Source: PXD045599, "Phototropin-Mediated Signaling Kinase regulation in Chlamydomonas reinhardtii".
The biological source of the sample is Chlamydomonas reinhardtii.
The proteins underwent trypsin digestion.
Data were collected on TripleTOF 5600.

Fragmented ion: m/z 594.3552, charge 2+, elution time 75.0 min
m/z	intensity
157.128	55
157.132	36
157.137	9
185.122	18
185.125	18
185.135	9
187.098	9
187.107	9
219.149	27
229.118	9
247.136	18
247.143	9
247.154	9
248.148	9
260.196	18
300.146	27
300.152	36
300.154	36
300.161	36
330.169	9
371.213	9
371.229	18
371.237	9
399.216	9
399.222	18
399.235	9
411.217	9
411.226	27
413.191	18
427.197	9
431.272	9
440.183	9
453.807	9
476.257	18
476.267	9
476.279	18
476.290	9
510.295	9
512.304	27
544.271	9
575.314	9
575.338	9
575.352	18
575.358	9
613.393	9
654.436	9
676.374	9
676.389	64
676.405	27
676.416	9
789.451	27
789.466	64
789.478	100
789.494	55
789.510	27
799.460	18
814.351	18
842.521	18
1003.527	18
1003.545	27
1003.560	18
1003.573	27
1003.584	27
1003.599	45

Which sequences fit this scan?
ALDVLTVSELK (very strong, 99%)

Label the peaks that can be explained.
{"a2": 157.13, "b2": 185.13, "y2": 260.20, "b3": 300.15, "y3-H2O": 371.23, "b4": 399.22, "y4": 476.27, "b5": 512.30, "y5": 575.34, "y6": 676.39, "y7": 789.47, "b8": 799.46, "y9": 1003.57}

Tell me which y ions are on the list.
y2, y4, y5, y6, y7 and y9.

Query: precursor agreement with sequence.
The mass error is +12.6 ppm, as the calculated m/z is 594.3477.

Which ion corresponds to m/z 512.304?
The peak at m/z 512.304 is the ion b5, which here means the first 5 residues (ALDVL), charge 1+.